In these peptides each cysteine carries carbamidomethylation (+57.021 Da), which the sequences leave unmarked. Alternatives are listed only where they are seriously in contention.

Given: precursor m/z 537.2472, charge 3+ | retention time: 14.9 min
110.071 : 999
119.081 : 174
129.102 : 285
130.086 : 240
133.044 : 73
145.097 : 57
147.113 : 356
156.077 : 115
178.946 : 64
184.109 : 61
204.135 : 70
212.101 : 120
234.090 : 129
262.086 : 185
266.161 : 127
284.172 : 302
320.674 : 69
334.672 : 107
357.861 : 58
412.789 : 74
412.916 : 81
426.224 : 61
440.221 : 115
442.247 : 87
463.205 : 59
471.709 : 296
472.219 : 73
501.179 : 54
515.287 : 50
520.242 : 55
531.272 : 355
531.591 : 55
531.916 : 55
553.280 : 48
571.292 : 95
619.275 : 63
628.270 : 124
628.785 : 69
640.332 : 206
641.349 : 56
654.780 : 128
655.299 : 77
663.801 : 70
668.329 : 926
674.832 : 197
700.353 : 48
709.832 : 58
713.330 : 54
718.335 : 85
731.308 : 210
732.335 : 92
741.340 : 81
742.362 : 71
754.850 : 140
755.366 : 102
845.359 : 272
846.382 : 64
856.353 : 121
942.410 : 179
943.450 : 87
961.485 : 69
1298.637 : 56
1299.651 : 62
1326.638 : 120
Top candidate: TCLRHPNCESAHK - firm, 99%
Modified residues: only the fixed ones
Explained intensity: 72%
From protein: Alpha-catulin (CTNNAL1, Q9UBT7)
Protein positions: 244-256
Peak identities: y1 (147.113) | y2 (284.172) | y4 (442.247) | y5 (571.292) | y6 (731.308) | y7 (845.359) | y8 (942.410) | y8(2+) (471.709) | y11(2+) (674.832) | y12(2+) (754.850) | b2 (262.086) | b4 (531.272) | b5 (668.329) | b5(2+) (334.672) | b7(2+) (440.221) | b8(2+) (520.242) | b10(2+) (628.270) | y1-H2O (129.102) | y1-NH3 (130.086) | y2-H2O (266.161) | y5-H2O (553.280) | b10-H2O(2+) (619.275) | b11-H2O(2+) (654.780) | a2 (234.090) | a5 (640.332) | PN-CO internal (184.109) | PN internal (212.101) | PNCE internal (501.179) | imm H (110.071) | imm C(cam) (133.044)

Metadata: Sample source (organism): Homo sapiens. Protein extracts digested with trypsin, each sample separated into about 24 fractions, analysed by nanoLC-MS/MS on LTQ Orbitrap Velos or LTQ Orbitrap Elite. Digestion enzyme: trypsin. Fragmentation = HCD.